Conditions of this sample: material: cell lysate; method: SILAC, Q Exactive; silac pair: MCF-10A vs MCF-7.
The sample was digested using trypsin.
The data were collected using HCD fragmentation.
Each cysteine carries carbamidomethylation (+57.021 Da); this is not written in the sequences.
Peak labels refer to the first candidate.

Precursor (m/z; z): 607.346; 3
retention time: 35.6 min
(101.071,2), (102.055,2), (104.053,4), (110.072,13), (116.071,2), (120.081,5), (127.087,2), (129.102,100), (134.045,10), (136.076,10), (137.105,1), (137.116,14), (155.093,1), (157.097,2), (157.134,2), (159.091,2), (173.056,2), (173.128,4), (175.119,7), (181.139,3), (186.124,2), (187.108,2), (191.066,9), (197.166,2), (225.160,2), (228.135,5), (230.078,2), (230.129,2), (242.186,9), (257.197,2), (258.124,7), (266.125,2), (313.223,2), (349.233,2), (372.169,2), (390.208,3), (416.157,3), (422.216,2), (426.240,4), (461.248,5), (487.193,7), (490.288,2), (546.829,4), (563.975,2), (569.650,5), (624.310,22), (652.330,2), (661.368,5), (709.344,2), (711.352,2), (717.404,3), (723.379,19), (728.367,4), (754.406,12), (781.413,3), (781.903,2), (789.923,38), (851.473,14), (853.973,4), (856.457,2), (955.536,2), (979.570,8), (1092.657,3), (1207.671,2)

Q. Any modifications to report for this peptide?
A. Modifications to report: none.

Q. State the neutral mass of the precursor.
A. A neutral mass of 1819.016 Da follows from (m/z − 1.00728) × 3.

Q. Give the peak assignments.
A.
175.119 → y1
390.208 → y3
461.248 → y4
624.310 → y5
723.379 → y6
851.473 → y7
426.240 → y7^2
979.570 → y8
490.288 → y8^2
1092.657 → y9
546.829 → y9^2
1207.671 → y10
661.368 → y11^2
754.406 → y12^2
789.923 → y13^2
853.973 → y14^2
569.650 → y14^3
242.186 → b2
313.223 → b3
728.367 → b6
781.413 → y13-17^2
225.160 → b2-17
711.352 → b6-17
230.078 → internal ND
230.129 → internal AW-28
257.197 → internal KK
258.124 → internal AW
372.169 → internal AWN
416.157 → internal WND
487.193 → internal AWND
101.071 → Imm-Q
136.076 → Imm-Y
159.091 → Imm-W

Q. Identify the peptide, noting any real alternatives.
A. LKAWNDIKKVYASQR
Est. probability: 99%
Other possibilities: n/a